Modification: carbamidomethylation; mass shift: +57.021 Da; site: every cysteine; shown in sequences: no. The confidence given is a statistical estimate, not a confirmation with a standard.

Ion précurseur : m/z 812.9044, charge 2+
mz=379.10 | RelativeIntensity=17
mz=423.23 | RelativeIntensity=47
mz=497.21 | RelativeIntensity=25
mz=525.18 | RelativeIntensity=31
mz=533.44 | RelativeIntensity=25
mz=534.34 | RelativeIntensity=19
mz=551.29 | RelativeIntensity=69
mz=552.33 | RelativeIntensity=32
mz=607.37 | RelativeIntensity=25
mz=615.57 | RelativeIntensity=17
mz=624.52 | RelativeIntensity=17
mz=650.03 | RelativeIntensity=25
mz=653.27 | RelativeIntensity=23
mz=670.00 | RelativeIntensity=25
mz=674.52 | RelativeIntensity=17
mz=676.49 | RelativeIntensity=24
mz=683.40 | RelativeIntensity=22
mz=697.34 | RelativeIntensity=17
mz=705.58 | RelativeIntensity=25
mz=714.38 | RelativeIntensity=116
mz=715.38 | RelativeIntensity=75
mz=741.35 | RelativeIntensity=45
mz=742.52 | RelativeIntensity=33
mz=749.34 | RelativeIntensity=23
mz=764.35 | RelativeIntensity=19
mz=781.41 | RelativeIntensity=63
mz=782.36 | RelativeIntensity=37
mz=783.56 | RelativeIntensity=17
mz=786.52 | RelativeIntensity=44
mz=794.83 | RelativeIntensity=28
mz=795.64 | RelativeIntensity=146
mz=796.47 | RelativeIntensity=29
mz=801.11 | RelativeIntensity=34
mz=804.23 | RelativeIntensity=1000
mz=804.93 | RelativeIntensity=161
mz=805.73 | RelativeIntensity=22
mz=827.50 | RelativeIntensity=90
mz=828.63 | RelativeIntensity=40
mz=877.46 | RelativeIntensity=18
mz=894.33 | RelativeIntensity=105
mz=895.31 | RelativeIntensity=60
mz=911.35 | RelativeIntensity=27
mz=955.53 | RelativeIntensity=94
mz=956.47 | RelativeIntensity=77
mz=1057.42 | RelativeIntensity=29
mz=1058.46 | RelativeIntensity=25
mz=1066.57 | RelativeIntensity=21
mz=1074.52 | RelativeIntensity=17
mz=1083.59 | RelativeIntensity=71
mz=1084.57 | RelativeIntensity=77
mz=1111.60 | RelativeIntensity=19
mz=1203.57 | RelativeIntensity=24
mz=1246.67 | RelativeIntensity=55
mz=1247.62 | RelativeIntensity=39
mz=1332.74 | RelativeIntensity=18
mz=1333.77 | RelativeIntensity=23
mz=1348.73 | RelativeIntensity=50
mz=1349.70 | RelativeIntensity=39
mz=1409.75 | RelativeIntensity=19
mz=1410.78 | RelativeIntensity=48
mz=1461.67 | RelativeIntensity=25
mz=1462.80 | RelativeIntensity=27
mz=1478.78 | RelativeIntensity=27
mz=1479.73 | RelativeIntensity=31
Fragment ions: y3 +YIK = 423.23; y4 +Q = 551.29; y5 +Y = 714.38; y6 +L = 827.50; y7 +Q = 955.53; y8 +Q = 1083.59; y9 +Y = 1246.67; b7 = 911.35; b8 +Y = 1074.52; y5-NH3 = 697.34; y8-NH3 = 1066.57; y11-NH3 = 1479.73; b4-NH3 = 525.18; b5-NH3 = 653.27; b6-NH3 = 781.41; b7-NH3 = 894.33; b8-NH3 = 1057.42; b10-NH3 = 1348.73; b11-NH3 = 1461.67; p-H2O^2 = 804.23; y4 M+1 = 552.33; b6-NH3 M+1 = 782.36; y6 M+1 = 828.63; b7-NH3 M+1 = 895.31; y9 M+1 = 1247.62; b10-NH3 M+1 = 1349.70; b11-NH3 M+1 = 1462.80
Possible sequences: {"QSYYQQLYQYIK": 0.99}
PTMs: none | Chemical formula: C77H109N17O22 | Monoisotopic mass: 1623.7933 Da | Precursor error: +0.6 ppm | Explained intensity: 63% | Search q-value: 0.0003 | Measured neutral mass: 1623.794 Da | Order taken from the database: Q1-Y3, Y10-K12

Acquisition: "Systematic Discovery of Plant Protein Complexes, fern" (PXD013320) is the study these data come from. The material is from Ceratopteris richardii. Conditions of this sample: run type: fraction series; material: frond extract; extract: native extract, size exclusion chromatography. Peptides were produced with trypsin as the protease. MS used: Orbitrap Fusion. Fragment masses are of low resolution, good to about 0.5 m/z.